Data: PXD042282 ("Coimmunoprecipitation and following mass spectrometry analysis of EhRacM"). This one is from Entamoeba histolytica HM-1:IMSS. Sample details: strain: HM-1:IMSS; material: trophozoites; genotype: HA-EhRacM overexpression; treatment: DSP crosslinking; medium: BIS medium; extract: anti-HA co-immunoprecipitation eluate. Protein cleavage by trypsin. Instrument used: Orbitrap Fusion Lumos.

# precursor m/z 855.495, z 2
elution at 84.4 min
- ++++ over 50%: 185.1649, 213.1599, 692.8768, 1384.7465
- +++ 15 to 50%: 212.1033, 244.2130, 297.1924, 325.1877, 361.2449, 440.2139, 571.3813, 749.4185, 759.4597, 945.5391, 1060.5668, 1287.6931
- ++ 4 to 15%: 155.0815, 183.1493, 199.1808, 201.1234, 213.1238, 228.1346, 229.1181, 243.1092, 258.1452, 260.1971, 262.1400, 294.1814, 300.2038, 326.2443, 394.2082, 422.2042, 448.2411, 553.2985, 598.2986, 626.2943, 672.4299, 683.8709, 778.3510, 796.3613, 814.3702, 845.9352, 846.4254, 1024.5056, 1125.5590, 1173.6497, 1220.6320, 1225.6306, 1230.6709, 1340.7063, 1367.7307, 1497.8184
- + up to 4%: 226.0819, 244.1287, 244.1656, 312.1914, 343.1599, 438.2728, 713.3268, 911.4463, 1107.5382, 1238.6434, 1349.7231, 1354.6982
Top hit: VILPGGIDWSTPITLK - 99%
Modifications: none; Intensity explained: 77%; Cleavages seen: 12 of 15; Source protein: Heat shock protein 70, putative (EHI_148990, C4LT65); Species: Entamoeba histolytica
Fragment annotation: 155.0815: internal PG, 185.1649: a2, 201.1234: internal ID-CO, 212.1033: internal PGG, 213.1599: b2, 228.1346: internal GGI, 229.1181: internal ID, 260.1971: y2, 294.1814: internal TPI-H2O, 312.1914: internal TPI, 325.1877: internal LPGG, 326.2443: b3, 343.1599: internal GGID, 361.2449: y3, 440.2139: internal PGGID, 571.3813: y5, 626.2943: internal PGGIDW, 672.4299: y6, 683.8709: y13-H2O(2+), 692.8768: y13(2+), 749.4185: y14(2+), 759.4597: y7, 945.5391: y8, 1060.5668: y9, 1173.6497: y10, 1230.6709: y11, 1287.6931: y12, 1367.7307: y13-NH3, 1384.7465: y13, 1497.8184: y14